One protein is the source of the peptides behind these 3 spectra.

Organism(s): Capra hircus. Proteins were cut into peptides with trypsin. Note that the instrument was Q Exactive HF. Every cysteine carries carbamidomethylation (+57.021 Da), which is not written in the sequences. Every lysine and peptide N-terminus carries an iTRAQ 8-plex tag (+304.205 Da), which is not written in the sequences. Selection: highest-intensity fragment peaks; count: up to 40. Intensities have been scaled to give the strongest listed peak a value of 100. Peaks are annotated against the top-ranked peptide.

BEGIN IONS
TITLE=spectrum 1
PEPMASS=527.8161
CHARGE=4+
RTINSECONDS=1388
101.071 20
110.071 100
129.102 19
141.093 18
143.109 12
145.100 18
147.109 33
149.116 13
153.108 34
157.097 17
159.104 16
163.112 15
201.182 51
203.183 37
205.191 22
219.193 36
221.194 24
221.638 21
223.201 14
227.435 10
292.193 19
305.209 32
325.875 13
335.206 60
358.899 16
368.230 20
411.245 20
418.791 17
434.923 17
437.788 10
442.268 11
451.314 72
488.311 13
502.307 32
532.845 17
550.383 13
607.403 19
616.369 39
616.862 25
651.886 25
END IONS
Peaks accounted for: y1+ at 451.31, y2+ at 550.38, y3+ at 607.40, y4++ at 368.23, b1+ at 442.27, b1++ at 221.64, b2++ at 437.79, b2+++ at 292.19, b3++ at 502.31, b3+++ at 335.21, b5++ at 616.37, b5+++ at 411.25, b6++ at 651.89, b6+++ at 434.92, internal-GV-CO at 129.10, internal-GV at 157.10, immonium Q at 101.07, immonium H at 110.07, whole tag at 305.21
Interpretation: HKEVEAAQGVK
P(correct): 0.99

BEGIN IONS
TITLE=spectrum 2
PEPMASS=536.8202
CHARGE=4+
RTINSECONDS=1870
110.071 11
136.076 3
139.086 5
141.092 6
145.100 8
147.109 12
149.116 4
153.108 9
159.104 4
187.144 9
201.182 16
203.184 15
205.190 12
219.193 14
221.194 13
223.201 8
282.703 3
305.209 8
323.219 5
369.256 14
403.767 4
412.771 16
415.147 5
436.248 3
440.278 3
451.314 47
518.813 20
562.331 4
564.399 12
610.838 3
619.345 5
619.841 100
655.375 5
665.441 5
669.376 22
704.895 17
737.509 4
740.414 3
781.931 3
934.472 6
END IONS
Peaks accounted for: y1+ at 451.31, y2+ at 564.40, y2++ at 282.70, y3+ at 665.44, b1+ at 737.51, b1++ at 369.26, b2++ at 412.77, b4++ at 518.81, b5++ at 562.33, b6++ at 619.84, b7++ at 669.38, b8++ at 704.90, b9++ at 740.41, b2-H2O++ at 403.77, b6-H2O++ at 610.84, b10-H2O++ at 781.93, whole tag at 305.21
Interpretation: KSPDSDVAATLK
P(correct): 0.99

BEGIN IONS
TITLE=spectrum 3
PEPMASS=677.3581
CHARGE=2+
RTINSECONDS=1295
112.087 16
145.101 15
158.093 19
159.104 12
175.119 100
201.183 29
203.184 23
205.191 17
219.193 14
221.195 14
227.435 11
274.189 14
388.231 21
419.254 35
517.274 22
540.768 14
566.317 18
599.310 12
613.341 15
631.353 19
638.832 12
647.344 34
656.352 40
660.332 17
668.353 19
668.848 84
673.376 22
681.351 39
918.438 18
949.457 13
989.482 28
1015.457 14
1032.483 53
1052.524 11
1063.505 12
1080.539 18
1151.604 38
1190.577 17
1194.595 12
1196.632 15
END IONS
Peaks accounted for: y1+ at 175.12, y2+ at 274.19, y3+ at 388.23, y4+ at 517.27, y5+ at 673.38, b1+ at 419.25, b2+ at 566.32, b3+ at 681.35, b6+ at 1080.54, b6++ at 540.77, y1-NH3+ at 158.09, y5-NH3+ at 656.35, y7-NH3+ at 918.44, b5-NH3+ at 949.46, b6-NH3+ at 1063.51, precursor-H2O++ at 668.35, precursor-NH3++ at 668.85, immonium R-NH3 at 112.09
Interpretation: NFDRENVR
P(correct): 0.99

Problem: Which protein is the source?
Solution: Eukaryotic translation initiation factor 5B (EIF5B, A0A452GAM7).

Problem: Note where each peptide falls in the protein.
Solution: NFDRENVR (687-694), KSPDSDVAATLK (766-777), HKEVEAAQGVK (922-932).

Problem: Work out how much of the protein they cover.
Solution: They cover 3% of the protein, 31 of its 1220 residues.